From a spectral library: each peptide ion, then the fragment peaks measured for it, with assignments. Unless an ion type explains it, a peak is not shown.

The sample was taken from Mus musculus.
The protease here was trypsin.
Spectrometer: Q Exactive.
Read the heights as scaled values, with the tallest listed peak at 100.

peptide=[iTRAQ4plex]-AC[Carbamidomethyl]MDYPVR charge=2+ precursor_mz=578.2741
m_z: 112.087 | int: 2 | label: immonium R-NH3 / m_z: 136.076 | int: 9 | label: immonium Y / m_z: 145.108 | int: 20 | label: intact tag /
m_z: 158.092 | int: 6 | label: y1-NH3 / m_z: 169.134 | int: 8 | label: PV-CO internal / m_z: 175.119 | int: 47 | label: y1 /
m_z: 188.151 | int: 12 | label: a1 / m_z: 197.129 | int: 8 | label: PV internal / m_z: 216.146 | int: 11 | label: b1 /
m_z: 233.129 | int: 2 | label: YP-CO internal / m_z: 257.161 | int: 3 | label: y2-NH3 / m_z: 261.123 | int: 3 | label: YP internal /
m_z: 274.187 | int: 2 | label: y2 / m_z: 348.182 | int: 6 | label: a2 / m_z: 354.213 | int: 28 | label: y3-NH3 /
m_z: 371.240 | int: 13 | label: y3 / m_z: 376.177 | int: 13 | label: b2 / m_z: 407.105 | int: 9 | label: C[Carbamidomethyl]MD internal /
m_z: 479.223 | int: 5 | label: a3 / m_z: 507.219 | int: 8 | label: b3 / m_z: 516.292 | int: 3 | label: y4-H2O /
m_z: 517.276 | int: 9 | label: y4-NH3 / m_z: 534.303 | int: 100 | label: y4 / m_z: 622.245 | int: 63 | label: b4 /
m_z: 649.330 | int: 7 | label: y5 / m_z: 757.313 | int: 6 | label: a5 / m_z: 780.372 | int: 8 | label: y6 /
m_z: 785.309 | int: 21 | label: b5 / m_z: 882.360 | int: 2 | label: b6 / m_z: 940.402 | int: 26 | label: y7
Est. probability: 0.99

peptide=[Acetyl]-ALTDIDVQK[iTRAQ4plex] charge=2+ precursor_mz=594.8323
m_z: 145.108 | int: 42 | label: intact tag / m_z: 227.139 | int: 49 | label: b2 / m_z: 291.215 | int: 100 | label: y1 /
m_z: 310.176 | int: 26 | label: b3-H2O / m_z: 312.155 | int: 36 | label: LTD-H2O internal / m_z: 328.186 | int: 10 | label: b3 /
m_z: 330.166 | int: 18 | label: LTD internal / m_z: 344.145 | int: 11 | label: DID internal / m_z: 401.263 | int: 25 | label: y2-H2O /
m_z: 402.246 | int: 50 | label: y2-NH3 / m_z: 419.273 | int: 46 | label: y2 / m_z: 425.203 | int: 16 | label: b4-H2O /
m_z: 443.215 | int: 7 | label: b4 / m_z: 445.192 | int: 14 | label: TDID internal / m_z: 518.342 | int: 65 | label: y3 /
m_z: 633.370 | int: 78 | label: y4 / m_z: 746.454 | int: 32 | label: y5 / m_z: 861.481 | int: 29 | label: y6 /
m_z: 962.529 | int: 15 | label: y7
Est. probability: 0.99